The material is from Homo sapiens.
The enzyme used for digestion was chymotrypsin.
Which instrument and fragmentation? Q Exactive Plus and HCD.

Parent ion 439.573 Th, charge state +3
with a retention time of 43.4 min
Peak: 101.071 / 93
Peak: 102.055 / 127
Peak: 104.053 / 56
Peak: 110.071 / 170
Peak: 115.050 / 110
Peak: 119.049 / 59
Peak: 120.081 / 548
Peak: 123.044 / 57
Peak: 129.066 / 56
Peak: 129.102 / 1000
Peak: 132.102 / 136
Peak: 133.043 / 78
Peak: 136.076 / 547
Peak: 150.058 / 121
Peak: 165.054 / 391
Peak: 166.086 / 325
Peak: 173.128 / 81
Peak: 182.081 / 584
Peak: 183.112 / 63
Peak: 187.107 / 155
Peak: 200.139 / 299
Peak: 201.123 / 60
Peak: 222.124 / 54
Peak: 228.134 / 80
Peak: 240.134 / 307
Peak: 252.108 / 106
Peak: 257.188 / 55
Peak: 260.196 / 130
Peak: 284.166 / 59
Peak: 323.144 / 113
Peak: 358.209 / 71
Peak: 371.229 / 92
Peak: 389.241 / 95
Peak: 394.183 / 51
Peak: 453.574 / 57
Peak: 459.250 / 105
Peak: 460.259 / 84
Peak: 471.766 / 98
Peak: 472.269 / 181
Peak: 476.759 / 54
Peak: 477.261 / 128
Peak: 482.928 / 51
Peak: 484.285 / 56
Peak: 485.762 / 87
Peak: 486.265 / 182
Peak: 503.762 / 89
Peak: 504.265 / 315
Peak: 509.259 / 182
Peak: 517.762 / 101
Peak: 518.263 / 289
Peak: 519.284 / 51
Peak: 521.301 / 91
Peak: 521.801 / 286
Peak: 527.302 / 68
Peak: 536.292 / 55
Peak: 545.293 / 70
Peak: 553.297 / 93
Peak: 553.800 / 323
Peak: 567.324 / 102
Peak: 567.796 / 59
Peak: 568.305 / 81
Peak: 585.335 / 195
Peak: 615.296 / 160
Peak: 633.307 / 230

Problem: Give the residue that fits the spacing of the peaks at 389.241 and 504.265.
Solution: Gap of 115.024 observed, consistent with residue mass 115.027 for aspartate (D).

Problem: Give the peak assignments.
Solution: 132.102 -> y1, 260.196 -> y2, 389.241 -> y3, 504.265 -> y4, 633.307 -> y5, 545.293 -> y9++, 228.134 -> b2, 484.285 -> b4, 585.335 -> b5, 371.229 -> y3-H2O, 615.296 -> y5-H2O, 536.292 -> y9-H2O++, 567.324 -> b5-H2O, 568.305 -> b5-NH3, 284.166 -> b5-H2O++, 200.139 -> a2, 358.209 -> internal-KQT, 101.071 -> imm(Q), 102.055 -> imm(E)

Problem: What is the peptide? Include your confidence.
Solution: NIKQTVEDEKL
Reliability: confident
Next best: none found